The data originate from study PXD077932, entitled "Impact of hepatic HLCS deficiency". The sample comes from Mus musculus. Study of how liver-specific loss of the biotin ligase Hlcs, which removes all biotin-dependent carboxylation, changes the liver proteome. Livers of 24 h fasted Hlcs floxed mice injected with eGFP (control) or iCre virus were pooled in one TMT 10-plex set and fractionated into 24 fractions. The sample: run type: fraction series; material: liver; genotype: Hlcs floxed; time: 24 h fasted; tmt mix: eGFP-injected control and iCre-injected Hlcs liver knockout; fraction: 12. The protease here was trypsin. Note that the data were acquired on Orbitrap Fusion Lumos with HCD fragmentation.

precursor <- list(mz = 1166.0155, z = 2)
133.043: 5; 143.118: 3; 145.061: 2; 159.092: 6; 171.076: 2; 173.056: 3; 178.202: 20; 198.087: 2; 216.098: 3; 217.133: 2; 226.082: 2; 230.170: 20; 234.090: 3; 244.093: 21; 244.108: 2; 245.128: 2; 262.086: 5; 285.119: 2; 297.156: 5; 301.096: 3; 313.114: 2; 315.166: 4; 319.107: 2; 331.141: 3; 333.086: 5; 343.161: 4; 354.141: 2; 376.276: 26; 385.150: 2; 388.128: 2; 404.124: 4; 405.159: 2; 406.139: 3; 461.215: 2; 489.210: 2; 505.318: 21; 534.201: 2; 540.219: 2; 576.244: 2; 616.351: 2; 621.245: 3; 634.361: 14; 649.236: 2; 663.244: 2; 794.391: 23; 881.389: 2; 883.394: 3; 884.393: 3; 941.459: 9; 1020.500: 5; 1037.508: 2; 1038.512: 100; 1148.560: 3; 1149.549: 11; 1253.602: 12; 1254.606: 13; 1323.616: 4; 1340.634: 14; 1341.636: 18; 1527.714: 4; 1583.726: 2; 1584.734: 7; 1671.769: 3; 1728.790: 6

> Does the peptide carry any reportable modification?
Yes, report carbamidomethylation on C5, carbamidomethylation on C16 and a TMT 6/10/11-plex tag on K19.

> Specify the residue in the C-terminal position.
K, lysine.

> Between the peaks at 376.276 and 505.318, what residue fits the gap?
The step is 129.042; glutamate (E) has residue mass 129.043 and matches it.

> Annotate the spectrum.
376.276  y1
505.318  y2
634.361  y3
794.391  y4
941.459  y5
1038.512  y6
1253.602  y8
1340.634  y9
1583.726  y11
173.056  b2
244.093  b3
343.161  b4
616.351  y3-H2O
1020.500  y6-H2O
1148.560  y7-H2O
1149.549  y7-NH3
1323.616  y9-NH3
226.082  b3-H2O
145.061  a2
216.098  a3
315.166  a4
217.133  internal PF-CO
234.090  internal C(+57.02)T-CO
244.108  internal GW
245.128  internal PF
262.086  internal C(+57.02)T
301.096  internal C(+57.02)TG-H2O
319.107  internal C(+57.02)TG
331.141  internal AVC(+57.02)
405.159  internal PFC(+57.02)
406.139  internal C(+57.02)TGS
489.210  internal WSSQ
534.201  internal PFC(+57.02)E
663.244  internal PFC(+57.02)EE
133.043  imm C(cam)
159.092  imm W
230.170  intact tag
1254.606  y8 iso1
1341.636  y9 iso1

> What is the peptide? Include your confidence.
GDAVC(+57.02)TGSGWSSQPFC(+57.02)EEK(+229.16) - 99%

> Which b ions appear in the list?
b2, b3 and b4.

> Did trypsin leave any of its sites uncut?
The peptide contains none.

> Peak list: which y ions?
y1, y2, y3, y4, y5, y6, y8, y9 and y11.

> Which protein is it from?
Complement factor H (Cfh, P06909), residues 247 to 265.